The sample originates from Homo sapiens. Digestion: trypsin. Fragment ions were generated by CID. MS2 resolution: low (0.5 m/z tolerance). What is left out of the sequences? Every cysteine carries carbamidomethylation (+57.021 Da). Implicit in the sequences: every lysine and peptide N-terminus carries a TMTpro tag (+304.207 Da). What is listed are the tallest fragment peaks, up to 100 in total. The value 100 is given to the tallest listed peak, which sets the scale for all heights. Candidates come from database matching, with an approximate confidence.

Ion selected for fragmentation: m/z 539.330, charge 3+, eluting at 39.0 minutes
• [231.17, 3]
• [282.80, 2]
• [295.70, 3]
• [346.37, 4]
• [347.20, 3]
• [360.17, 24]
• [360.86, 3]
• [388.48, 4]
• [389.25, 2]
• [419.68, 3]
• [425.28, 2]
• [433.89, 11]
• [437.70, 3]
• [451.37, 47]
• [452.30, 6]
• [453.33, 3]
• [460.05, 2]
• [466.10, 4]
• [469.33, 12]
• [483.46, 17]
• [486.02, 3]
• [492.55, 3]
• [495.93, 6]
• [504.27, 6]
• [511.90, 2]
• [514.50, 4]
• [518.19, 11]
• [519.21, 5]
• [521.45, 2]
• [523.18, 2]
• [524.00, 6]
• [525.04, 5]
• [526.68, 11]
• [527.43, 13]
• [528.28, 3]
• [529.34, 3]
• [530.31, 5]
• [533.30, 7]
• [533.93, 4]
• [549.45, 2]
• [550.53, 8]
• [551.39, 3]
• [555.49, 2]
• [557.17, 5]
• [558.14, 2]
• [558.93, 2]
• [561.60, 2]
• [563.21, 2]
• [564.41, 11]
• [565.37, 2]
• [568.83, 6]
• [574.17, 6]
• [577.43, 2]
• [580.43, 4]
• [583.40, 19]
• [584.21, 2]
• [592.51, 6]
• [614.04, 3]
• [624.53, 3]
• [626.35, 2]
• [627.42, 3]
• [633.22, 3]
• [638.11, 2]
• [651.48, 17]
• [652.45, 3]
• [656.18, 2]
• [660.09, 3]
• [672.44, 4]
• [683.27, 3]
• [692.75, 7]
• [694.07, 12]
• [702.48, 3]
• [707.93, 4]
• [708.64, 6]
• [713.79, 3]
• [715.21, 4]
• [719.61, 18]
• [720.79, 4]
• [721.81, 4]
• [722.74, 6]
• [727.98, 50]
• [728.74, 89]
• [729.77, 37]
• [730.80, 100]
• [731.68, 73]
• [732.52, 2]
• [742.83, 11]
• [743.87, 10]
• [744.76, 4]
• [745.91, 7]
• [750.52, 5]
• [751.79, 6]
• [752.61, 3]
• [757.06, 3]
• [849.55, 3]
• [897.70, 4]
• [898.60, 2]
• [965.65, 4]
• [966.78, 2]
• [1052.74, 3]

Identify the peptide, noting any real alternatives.
* REEFVSIK: 99%

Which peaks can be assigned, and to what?
b3^2+ 360.17, b4^2+ 433.89, y1 451.37, y1 isotope 452.30, b5^2+ 483.46, b6-H2O^2+ or b6-NH3^2+ 518.19, b6^2+ 526.68, y2 564.41, y2 isotope 565.37, b7^2+ 583.40, y3 651.48, y3 isotope 652.45, b3 719.61, b3 isotope 720.79, y4 750.52, y5 897.70, y5 isotope 898.60, b5 965.65, b5 isotope 966.78, b6 1052.74

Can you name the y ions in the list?
y1, y2, y3, y4 and y5.

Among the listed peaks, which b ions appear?
b3, b4, b5, b6 and b7.

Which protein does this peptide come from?
Protein regulator of cytokinesis 1 (PRC1, O43663), residues 171 to 178.

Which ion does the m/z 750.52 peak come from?
mz=750.52; ion=y4; description=the last 4 residues (VSIK), charge 1+